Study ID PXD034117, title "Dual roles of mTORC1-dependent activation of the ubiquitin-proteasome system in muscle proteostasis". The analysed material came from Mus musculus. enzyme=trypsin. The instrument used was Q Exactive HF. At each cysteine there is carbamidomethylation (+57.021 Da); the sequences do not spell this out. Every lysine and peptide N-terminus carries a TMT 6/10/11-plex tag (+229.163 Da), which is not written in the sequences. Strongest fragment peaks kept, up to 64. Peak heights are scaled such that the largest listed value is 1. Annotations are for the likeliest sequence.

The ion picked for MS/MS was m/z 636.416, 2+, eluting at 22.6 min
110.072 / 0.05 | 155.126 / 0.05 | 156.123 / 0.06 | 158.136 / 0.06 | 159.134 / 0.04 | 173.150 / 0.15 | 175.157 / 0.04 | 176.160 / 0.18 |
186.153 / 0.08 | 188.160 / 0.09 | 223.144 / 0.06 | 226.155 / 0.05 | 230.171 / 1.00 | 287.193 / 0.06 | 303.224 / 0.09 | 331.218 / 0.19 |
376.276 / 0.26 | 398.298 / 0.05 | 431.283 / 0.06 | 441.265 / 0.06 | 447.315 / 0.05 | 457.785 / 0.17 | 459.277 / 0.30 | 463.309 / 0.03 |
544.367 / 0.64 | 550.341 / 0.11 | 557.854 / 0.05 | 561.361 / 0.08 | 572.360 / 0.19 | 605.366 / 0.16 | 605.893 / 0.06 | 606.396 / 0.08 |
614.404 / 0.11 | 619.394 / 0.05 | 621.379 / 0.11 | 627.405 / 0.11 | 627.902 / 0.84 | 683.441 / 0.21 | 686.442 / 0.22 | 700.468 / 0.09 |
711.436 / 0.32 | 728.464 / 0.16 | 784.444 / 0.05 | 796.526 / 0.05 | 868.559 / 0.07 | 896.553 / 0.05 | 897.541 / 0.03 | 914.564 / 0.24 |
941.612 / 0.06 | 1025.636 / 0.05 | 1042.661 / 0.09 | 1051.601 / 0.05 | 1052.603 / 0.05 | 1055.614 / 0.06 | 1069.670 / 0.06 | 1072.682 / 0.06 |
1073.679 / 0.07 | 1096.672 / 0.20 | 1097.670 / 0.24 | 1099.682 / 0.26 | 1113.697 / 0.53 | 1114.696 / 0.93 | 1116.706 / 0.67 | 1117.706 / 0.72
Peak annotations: {"y1 +K": 376.276, "y2 +A": 447.315, "y3 +P": 544.367, "y4 +R": 700.468, "y6 +QI": 941.612, "b1 +T": 331.218, "b2 +Q": 459.277, "b3 +I": 572.360, "b4 +R": 728.464, "b6 +PA": 896.553, "y4-NH3": 683.441, "y5-NH3": 796.526, "b2-H2O": 441.265, "b4-NH3": 711.436, "a1": 303.224, "a2": 431.283, "a6": 868.559, "parent-H2O²⁺": 627.405, "parent-NH3²⁺": 627.902, "whole tag": 230.171}
Candidates, best first:
1) TQIRPAK: very strong
Modifications: only the fixed ones | Elemental formula: C51[13C]8H104N14[15N]2O14 | Explained intensity: 42% | Bonds covered: 6 of 6 | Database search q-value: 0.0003 | From protein: Glutaryl-CoA dehydrogenase, mitochondrial (Gcdh, Q60759) | Protein positions: 36-42 | Species: Mus musculus | Observed mass: 1270.817 Da